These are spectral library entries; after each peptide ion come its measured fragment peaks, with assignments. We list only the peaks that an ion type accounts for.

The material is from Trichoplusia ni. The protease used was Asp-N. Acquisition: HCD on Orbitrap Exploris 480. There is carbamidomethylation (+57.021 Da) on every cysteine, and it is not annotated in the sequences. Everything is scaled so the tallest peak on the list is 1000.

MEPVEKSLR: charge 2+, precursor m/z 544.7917
1. 197.129=120 (internal PV)
2. 233.096=224 (a2)
3. 261.091=175 (b2)
4. 414.751=1000 (y7++)
5. 503.331=168 (y4)
6. 632.374=405 (y5)
7. 731.444=252 (y6)
8. 828.493=729 (y7)
Certainty: 99%

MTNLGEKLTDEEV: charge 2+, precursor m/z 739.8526
1. 205.100=881 (a2)
2. 215.085=296 (b2-H2O)
3. 229.118=1000 (y2-H2O)
4. 233.096=625 (b2)
5. 247.128=318 (y2)
6. 329.128=676 (b3-H2O)
7. 347.139=921 (b3)
8. 428.253=298 (internal LGEK)
9. 628.281=227 (b6-H2O)
10. 833.438=397 (y7)
11. 887.465=391 (b8)
12. 1019.489=713 (y9)
13. 1103.546=510 (b10)
14. 1132.574=250 (y10)
15. 1232.587=289 (b11)
Certainty: 99%